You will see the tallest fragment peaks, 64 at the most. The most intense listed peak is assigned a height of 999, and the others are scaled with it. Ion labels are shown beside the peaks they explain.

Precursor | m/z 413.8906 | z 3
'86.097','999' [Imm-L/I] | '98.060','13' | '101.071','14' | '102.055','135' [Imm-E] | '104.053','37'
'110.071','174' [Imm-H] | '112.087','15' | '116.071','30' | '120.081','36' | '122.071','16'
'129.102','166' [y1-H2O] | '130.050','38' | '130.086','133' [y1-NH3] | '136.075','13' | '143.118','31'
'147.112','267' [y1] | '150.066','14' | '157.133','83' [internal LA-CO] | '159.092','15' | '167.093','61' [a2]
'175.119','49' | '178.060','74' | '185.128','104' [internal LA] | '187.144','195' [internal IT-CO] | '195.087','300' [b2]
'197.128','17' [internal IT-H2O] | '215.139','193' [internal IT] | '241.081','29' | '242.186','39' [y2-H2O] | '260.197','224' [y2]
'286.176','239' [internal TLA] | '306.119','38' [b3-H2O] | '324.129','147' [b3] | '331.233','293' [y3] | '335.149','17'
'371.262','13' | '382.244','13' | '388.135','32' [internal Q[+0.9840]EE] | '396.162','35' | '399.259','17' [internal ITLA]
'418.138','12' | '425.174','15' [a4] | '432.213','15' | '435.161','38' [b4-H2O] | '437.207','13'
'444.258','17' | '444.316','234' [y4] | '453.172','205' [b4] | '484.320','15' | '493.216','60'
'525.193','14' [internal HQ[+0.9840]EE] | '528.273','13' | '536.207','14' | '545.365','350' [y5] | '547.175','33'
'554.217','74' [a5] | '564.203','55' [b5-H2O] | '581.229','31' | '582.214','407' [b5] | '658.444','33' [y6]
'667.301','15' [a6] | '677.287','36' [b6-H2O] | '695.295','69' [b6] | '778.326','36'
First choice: GHQ[+0.9840]EEITLALK, confident
Modifications: deamidation on Q3
Molecular formula: C54H90N14O19
Calculated mass: 1238.6507 Da
Precursor error: -0.6 ppm
Measured neutral mass: 1238.650 Da

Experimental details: The sample material stems from Xenopus tropicalis. The sample: material: whole embryo lysate, soluble fraction; genotype: wild type; treatment: uninjected control; time: stage 11.5. Note that the instrument was LTQ Orbitrap Elite.